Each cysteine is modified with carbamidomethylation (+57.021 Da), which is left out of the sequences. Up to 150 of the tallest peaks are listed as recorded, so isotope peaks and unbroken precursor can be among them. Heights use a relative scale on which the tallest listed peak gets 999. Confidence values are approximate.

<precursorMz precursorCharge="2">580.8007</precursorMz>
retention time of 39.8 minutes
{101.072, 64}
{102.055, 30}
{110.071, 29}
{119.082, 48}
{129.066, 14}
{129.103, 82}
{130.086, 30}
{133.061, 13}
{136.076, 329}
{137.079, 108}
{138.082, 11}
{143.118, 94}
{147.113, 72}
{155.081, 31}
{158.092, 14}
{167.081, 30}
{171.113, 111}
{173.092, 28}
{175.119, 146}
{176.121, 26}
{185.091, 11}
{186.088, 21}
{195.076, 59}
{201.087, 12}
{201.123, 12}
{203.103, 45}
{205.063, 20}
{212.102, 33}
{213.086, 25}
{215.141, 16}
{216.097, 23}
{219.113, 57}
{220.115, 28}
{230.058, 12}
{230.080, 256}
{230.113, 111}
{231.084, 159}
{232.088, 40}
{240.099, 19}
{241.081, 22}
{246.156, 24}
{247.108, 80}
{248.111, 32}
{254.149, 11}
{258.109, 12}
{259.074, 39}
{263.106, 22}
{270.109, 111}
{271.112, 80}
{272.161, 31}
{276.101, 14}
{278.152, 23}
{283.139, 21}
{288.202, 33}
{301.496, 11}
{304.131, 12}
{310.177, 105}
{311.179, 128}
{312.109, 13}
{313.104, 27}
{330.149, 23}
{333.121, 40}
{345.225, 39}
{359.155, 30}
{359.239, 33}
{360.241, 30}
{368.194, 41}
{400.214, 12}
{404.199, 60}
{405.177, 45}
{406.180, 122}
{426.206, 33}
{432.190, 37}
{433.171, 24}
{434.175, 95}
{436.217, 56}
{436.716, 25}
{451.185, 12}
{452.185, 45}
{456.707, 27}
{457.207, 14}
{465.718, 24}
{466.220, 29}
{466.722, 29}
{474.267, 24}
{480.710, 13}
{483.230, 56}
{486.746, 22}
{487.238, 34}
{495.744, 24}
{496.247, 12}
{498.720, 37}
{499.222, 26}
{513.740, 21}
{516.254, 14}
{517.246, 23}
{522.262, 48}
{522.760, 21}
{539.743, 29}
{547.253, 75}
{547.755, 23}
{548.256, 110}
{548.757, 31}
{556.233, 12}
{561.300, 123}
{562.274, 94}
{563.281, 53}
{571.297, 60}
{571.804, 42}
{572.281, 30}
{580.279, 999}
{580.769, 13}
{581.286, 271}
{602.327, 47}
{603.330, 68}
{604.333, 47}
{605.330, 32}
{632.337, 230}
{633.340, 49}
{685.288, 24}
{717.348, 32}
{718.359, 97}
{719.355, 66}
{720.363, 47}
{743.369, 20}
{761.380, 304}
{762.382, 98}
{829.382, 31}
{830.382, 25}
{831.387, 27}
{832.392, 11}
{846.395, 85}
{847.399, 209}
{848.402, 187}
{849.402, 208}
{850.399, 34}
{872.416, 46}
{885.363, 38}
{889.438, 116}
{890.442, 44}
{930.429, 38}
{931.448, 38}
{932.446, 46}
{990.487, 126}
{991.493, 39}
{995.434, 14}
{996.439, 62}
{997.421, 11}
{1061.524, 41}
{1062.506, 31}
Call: VATQEASEVAR (very strong)
Theoretical neutral mass: 1159.5833 Da; Error: +3.0 ppm; Intensity explained: 24%; Backbone bonds with an ion: 10 of 10; Observed mass: 1159.587 Da; Order not shown by the fragments: none
Ion assignments:
y7+: 761.380
y6+: 632.337
y1+: 175.119
y9+: 990.487
y5+: 561.300
y8+: 889.438
b2+: 171.113
y7+ isotope: 762.382
a2+: 143.118
imm. Q: 101.072
y8-H2O++: 436.217
y6+ isotope: 633.340
y10-H2O++: 522.262
y8-NH3+: 872.416
y8+ isotope: 890.442
y10+: 1061.524
y9+ isotope: 991.493
y3+: 345.225
y9-NH3++: 487.238
b3+: 272.161
internal TQE: 359.155
precursor-NH3++: 572.281
imm. E: 102.055
y1+ isotope: 176.121
y8-H2O++ isotope: 436.716
y9++: 495.744
y2+: 246.156
y4+: 474.267
y9-H2O++: 486.746
y10-H2O++ isotope: 522.760
y7-H2O+: 743.369
y1-NH3+: 158.092
y9++ isotope: 496.247
b3-H2O+: 254.149

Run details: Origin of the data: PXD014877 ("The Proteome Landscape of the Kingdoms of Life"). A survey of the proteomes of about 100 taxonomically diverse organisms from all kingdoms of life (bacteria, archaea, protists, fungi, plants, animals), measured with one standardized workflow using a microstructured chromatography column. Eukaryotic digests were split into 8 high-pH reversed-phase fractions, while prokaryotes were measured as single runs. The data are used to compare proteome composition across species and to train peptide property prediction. The sample: organism: Gallus gallus; fraction: high-pH fraction 7. Proteins were proteolysed with trypsin. The measurements used Q Exactive as the mass spectrometer and HCD for fragmentation.